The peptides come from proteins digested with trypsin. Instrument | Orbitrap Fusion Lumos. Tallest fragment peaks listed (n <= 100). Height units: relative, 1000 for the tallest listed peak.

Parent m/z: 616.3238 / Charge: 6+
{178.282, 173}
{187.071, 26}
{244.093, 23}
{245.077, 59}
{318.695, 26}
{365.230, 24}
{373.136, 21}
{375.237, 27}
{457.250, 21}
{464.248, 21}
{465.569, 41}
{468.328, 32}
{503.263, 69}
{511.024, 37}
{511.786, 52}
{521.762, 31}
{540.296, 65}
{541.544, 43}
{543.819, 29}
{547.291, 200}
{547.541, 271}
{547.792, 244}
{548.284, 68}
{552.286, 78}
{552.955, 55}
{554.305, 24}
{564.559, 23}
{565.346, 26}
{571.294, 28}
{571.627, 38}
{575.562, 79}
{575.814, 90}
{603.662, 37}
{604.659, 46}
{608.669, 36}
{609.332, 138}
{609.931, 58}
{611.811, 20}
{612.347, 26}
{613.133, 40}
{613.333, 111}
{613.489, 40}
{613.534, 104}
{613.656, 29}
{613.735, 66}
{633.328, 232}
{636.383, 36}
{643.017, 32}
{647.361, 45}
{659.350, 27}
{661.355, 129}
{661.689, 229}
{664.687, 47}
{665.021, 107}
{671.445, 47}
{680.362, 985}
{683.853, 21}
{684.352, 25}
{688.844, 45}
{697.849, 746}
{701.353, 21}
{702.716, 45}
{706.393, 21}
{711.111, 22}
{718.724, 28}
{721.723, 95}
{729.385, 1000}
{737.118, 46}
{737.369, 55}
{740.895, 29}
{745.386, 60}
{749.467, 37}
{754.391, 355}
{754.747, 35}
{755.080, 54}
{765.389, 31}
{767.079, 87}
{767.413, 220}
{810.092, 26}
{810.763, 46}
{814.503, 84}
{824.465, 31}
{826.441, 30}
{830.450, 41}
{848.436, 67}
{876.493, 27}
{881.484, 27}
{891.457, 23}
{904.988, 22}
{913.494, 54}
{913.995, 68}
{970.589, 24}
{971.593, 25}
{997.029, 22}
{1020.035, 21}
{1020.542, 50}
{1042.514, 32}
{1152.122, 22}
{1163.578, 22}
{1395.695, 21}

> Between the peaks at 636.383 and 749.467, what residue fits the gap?
The distance between the peaks is 113.084, which fits the residue mass of leucine or isoleucine (L/I), 113.084.

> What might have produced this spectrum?
- KHVTVALSGEGADELFGGYNIYREPLSLKPFER - 99%

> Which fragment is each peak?
729.385 [y18+++], 680.362 [y17+++], 697.849 [b14++], 754.391 [b15++], 633.328 [b13++], 661.689 [y16+++ isotope], 767.413 [y19+++ isotope], 661.355 [y16+++], 575.814 [b12++], 767.079 [y19+++], 552.286 [b16+++], 503.263 [b15+++], 548.284 [y4], 848.436 [y21+++], 540.296 [b11++], 745.386 [b15-H2O++], 245.077 [int(DE)], 511.786 [b10++], 688.844 [b14-H2O++], 465.569 [b14+++], 613.489 [parent-NH3^6], 571.627 [b17+++ isotope], 749.467 [b7], 636.383 [b6], 824.465 [y13++], 613.656 [parent-NH3^6 isotope], 543.819 [y9++], 571.294 [b17+++], 375.237 [b7++], 876.493 [y7], 881.484 [y14++], 659.350 [y5-NH3], 565.346 [b5], 318.695 [b6++], 187.071 [int(GE)], 810.092 [y20+++], 365.230 [b3], 244.093 [int(GEG)], 373.136 [int(EGAD)], 1020.035 [y17++]

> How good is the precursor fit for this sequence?
The m/z calculates to 616.3239, so the error is -0.2 ppm.

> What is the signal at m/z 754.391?
The peak at m/z 754.391 is the ion b15++, which here means the first 15 residues (KHVTVALSGEGADEL), charge 2+.

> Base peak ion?
m/z 729.385 is due to y18+++, that is, the last 18 residues (FGGYNIYREPLSLKPFER), charge 3+.

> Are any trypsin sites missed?
n = 2; after K1 and R23.